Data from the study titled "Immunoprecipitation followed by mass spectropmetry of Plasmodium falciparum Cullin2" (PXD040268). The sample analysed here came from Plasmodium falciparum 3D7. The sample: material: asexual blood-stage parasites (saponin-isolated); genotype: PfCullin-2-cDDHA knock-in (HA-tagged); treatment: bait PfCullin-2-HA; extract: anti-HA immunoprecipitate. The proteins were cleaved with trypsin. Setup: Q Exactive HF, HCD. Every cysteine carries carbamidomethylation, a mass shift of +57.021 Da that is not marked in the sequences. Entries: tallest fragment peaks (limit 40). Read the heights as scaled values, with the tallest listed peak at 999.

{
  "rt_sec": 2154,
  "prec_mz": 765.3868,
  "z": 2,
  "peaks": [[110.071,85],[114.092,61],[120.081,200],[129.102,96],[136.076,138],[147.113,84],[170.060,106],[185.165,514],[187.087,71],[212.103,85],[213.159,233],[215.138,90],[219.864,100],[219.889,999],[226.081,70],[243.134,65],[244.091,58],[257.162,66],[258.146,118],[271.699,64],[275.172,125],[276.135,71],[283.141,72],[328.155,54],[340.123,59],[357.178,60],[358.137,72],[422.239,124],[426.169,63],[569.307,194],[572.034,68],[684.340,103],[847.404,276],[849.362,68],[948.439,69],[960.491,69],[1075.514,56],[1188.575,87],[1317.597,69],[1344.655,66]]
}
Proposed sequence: VLENNIYDFFQK
Certainty: near certain
Next best: nothing close
Modified residues: none
Formula: C72H104N16O21
Calculated monoisotopic mass: 1528.7562 Da
Cleavages seen: 9 of 11
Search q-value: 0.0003
From protein: WD repeat-containing protein, putative (PF3D7_1410300, Q8ILZ2)
Protein positions: 194-205
Order taken from the database: V1-L2
Labelled peaks: [(147.113, "y1"), (275.172, "y2"), (422.239, "y3"), (569.307, "y4"), (684.340, "y5"), (847.404, "y6"), (960.491, "y7"), (1188.575, "y9"), (1317.597, "y10"), (213.159, "b2"), (129.102, "y1-H2O"), (257.162, "y2-H2O"), (258.146, "y2-NH3"), (185.165, "a2"), (215.138, "int. LE-CO"), (243.134, "int. LE"), (276.135, "int. FQ"), (340.123, "int. ENN-H2O"), (357.178, "int. LEN"), (358.137, "int. ENN"), (426.169, "int. YDF"), (120.081, "imm F"), (136.076, "imm Y")]